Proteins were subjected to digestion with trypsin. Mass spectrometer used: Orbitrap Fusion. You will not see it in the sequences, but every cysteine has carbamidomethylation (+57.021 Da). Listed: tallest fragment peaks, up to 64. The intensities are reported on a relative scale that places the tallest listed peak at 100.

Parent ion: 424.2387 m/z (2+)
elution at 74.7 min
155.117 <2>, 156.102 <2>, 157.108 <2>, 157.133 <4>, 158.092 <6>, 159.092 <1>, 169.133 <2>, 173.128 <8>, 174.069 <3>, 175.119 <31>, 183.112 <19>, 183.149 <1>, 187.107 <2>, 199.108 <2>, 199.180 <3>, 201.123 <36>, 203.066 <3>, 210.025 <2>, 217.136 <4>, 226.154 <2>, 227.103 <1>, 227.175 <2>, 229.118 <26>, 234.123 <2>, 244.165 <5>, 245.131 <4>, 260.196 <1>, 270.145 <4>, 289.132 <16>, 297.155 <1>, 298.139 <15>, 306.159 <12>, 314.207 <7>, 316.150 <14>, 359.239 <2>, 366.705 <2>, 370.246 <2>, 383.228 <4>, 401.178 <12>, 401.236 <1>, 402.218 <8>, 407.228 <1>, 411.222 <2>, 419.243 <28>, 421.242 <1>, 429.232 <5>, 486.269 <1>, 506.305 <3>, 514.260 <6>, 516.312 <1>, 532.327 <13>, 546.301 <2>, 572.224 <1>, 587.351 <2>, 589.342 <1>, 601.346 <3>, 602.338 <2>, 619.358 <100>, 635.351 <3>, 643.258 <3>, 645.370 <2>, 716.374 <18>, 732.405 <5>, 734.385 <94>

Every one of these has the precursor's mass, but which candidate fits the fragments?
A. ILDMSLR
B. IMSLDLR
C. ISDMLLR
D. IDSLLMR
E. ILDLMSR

IDSLLMR, candidate D. Matched ions (b and y): 3 for A, 4 for B, 5 for C, 9 for D and 3 for E.

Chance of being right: 99%
Peak annotations:
y1+	175.119
y2+	306.159
y3+	419.243
y4+	532.327
y5+	619.358
y6+	734.385
b2+	229.118
b3+	316.150
b4+	429.232
y1-H2O+	157.108
y1-NH3+	158.092
y2-NH3+	289.132
y3-NH3+	402.218
y5-H2O+	601.346
y6-H2O+	716.374
b3-H2O+	298.139
b4-H2O+	411.222
a2+	201.123
a4+	401.236
LL-CO internal	199.180
DS internal	203.066
LM-CO internal	217.136
LL internal	227.175
LM internal	245.131
SLL internal	314.207
Probably mixed in: IPEFIAR, 2+, precursor 423.25. Ions: y3+ 359.239, y4+ 506.305, y5+ 635.351, y6+ 732.405